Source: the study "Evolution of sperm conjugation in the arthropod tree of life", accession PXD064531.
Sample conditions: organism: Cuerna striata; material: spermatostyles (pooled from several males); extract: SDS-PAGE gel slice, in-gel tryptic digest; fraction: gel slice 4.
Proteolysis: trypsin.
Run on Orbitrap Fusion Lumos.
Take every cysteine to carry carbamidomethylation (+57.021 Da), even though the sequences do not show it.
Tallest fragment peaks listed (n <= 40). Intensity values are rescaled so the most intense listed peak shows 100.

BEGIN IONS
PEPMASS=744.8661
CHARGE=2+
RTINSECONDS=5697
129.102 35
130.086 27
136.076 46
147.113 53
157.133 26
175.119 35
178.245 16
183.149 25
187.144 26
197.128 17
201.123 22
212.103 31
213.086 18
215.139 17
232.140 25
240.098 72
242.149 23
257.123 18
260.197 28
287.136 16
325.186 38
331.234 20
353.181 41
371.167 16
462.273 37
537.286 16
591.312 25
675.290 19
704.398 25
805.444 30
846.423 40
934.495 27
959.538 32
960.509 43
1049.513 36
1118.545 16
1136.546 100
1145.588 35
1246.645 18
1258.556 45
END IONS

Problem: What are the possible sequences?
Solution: [Gln->pyro-Glu]-QQISDETLEMAIK - 99%

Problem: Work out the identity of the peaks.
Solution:
1136.546,y10
240.098,b2
147.113,y1
353.181,b3
325.186,a3
462.273,y4
1049.513,y9
129.102,y1-H2O
212.103,a2
805.444,y7
260.197,y2
934.495,y8
130.086,y1-NH3
187.144,internal TL-CO
591.312,y5
704.398,y6
242.149,internal QI
201.123,internal IS
331.234,y3
197.128,internal TL-H2O
215.139,internal TL
1118.545,y10-H2O

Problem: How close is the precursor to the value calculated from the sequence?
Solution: By calculation the m/z is 744.8662, which means an error of -0.1 ppm.

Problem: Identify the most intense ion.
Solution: The m/z 1136.546 peak is y10, meaning the last 10 residues (SDETLEMAIK), charge 1+.